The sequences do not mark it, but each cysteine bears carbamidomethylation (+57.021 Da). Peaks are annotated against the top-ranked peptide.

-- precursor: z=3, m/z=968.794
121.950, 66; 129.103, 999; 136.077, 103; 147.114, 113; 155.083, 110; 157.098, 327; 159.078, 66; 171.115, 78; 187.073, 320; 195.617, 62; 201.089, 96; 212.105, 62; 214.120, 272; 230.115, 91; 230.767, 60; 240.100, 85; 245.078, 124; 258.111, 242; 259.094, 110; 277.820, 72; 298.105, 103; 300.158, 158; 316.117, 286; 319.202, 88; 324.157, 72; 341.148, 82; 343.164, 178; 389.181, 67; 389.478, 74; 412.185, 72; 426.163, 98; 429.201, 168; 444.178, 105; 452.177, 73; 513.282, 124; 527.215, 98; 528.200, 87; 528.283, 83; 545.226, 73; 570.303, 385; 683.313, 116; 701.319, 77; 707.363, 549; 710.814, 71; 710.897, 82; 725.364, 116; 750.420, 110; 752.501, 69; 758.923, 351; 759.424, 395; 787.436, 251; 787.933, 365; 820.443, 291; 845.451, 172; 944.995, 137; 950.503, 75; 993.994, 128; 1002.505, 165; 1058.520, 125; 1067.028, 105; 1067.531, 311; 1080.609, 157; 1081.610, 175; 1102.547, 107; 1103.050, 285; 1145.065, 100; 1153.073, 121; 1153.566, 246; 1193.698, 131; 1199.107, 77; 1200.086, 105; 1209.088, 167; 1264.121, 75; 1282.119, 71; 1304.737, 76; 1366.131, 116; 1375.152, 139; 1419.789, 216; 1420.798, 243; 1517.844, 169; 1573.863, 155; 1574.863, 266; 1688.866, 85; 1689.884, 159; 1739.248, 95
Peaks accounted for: 129.103 a1, 147.114 y1, 155.083 GP internal, 157.098 b1, 159.078 GE-CO internal, 187.073 GE internal, 201.089 AE internal, 212.105 QT-H2O internal, 214.120 b2, 230.115 QT internal, 240.100 EQ-H2O internal, 245.078 ED internal, 258.111 EQ internal, 259.094 EE internal, 298.105 GEE-H2O internal, 316.117 GEE internal, 319.202 y3, 324.157 PPE internal, 343.164 b3, 444.178 GEEQ internal, 513.282 y5, 570.303 y6, 683.313 b6-H2O, 701.319 b6, 707.363 y7, 750.420 y14-NH3 2+, 758.923 y14 2+, 759.424 y14 2+ 13C, 787.436 y15 2+, 787.933 y15 2+ 13C, 820.443 y8, 944.995 y18 2+, 950.503 y9-NH3, 993.994 y19-NH3 2+, 1002.505 y19 2+, 1058.520 y20-NH3 2+, 1067.028 y20 2+, 1080.609 y10, 1081.610 y10 13C, 1102.547 y21 2+, 1153.073 y22 2+, 1153.566 y22 2+ 13C, 1193.698 y11, 1304.737 y12-H2O, 1366.131 y26-NH3 2+, 1419.789 y13, 1420.798 y13 13C, 1573.863 y15, 1574.863 y15 13C, 1688.866 y16, 1689.884 y16 13C
Suggested sequence: [+43.0058]-IGEEQTAEDAEDGPPELLFIHGGHTAK - 0.65
Precursor neutral mass: 2903.360 Da

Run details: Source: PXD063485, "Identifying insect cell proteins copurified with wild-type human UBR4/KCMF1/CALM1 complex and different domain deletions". Biological source: Trichoplusia ni. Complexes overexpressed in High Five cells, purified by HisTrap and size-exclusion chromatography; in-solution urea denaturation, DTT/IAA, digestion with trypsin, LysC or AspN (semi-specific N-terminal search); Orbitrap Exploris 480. Experimental condition: strain: High Five cells; material: purified recombinant human UBR4/KCMF1/CALM1 complex with copurified insect proteins; extract: HisTrap affinity and size-exclusion purification. Enzymatic digestion was performed using trypsin. Spectra were acquired by HCD fragmentation; the instrument was Orbitrap Exploris 480.